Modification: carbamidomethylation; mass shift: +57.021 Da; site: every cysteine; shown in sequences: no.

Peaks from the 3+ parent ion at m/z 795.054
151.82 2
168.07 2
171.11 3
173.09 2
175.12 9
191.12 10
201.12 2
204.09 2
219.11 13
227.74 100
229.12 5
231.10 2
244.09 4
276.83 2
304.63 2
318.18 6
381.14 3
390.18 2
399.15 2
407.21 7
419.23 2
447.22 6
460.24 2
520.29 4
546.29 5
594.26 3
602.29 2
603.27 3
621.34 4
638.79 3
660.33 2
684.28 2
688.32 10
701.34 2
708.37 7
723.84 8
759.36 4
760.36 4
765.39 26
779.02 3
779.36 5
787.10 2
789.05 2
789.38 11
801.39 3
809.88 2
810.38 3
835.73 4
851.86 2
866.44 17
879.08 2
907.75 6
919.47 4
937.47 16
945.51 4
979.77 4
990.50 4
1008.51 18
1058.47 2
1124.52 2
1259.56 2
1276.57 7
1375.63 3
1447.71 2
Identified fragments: 171.11 -> internal AV | 173.09 -> internal AT | 175.12 -> y1 | 191.12 -> a2 | 201.12 -> internal VE-CO | 219.11 -> b2 | 229.12 -> internal VE | 231.10 -> internal TE | 244.09 -> internal NE | 318.18 -> b3 | 390.18 -> y3-NH3 | 407.21 -> y3 | 419.23 -> a4 | 447.22 -> b4 | 460.24 -> y9-H2O 2+ | 520.29 -> y4 | 546.29 -> b5 | 621.34 -> y5 | 660.33 -> b6 | 708.37 -> y6 | 765.39 -> y7 | 789.05 -> parent-H2O 3+ | 789.38 -> b7 | 866.44 -> y8 | 919.47 -> y9-H2O | 937.47 -> y9 | 990.50 -> y10-H2O | 1008.51 -> y10 | 1058.47 -> b10-H2O | 1276.57 -> b12 | 1375.63 -> b13 | 1447.71 -> y15-H2O
ID: AFVEVNEEGTEAVAATGSTITMR (confidence 99%)
PTMs: none
Molecular formula: C100H163N27O38S
Theoretical neutral mass: 2382.1373 Da
Explained intensity: 52%
Bonds covered: 16 of 22
Order not fixed by the main ion series: A1-F2, E8-A12, T21-M22

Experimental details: Proteins were cut into peptides with trypsin. MS/MS fragmentation: HCD.